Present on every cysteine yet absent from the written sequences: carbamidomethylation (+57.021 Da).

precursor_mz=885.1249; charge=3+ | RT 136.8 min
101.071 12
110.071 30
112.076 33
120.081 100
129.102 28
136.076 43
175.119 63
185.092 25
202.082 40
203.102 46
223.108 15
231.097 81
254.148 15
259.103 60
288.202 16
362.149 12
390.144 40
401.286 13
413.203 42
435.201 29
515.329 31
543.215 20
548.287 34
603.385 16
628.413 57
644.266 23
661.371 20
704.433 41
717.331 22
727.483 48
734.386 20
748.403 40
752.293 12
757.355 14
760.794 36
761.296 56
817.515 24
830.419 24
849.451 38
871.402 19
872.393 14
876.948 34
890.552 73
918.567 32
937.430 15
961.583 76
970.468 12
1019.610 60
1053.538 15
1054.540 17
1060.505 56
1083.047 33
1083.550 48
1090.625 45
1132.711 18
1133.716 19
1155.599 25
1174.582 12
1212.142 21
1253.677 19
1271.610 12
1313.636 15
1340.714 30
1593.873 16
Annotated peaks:
mz,ion
175.119,y1
288.202,y2
401.286,y3
515.329,y4
628.413,y5
727.483,y6
890.552,y7
961.583,y8
1090.625,y9
1253.677,y10
1340.714,y11
1593.873,y13
1155.599,y19^2
1212.142,y20^2
231.097,b2
734.386,b6
1060.505,b9
1313.636,b11
413.203,b4-H2O
1174.582,b20-H2O^2
203.102,a2
254.148,internal PK(+27.99)
120.081,immonium F
136.076,immonium Y
ID: TEISFRPNDPK(+27.99)SYEAYVLNIIR - 0.90
Modifications: formylation on K11; Chemical formula: C120H185N31O37; Calculated monoisotopic mass: 2652.3548 Da; Backbone bonds with an ion: 15 of 21; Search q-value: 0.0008; Species: Mus musculus; Residues whose order the peaks leave open: T1-E2, S4-R6, P7-D9, P10-K11

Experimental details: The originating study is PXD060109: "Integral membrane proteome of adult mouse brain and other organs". Taxonomy: Mus musculus. Recorded for this sample: genotype: wild type; material: forebrain; extract: integral membrane fraction (carbonate-extracted); time: adult. Proteins were digested with trypsin.